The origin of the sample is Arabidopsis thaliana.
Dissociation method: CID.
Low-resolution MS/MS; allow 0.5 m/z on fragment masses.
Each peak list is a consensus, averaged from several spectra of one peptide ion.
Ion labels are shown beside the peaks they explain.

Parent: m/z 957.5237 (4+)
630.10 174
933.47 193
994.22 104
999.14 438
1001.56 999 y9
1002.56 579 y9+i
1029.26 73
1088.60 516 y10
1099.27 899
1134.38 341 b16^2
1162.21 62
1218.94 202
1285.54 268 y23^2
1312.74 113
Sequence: [iTRAQ8plex]-K[iTRAQ8plex]GTSFGAPC[Carbamidomethyl]LLENVLAEMVISAVPSIEMVR, tentative, 60%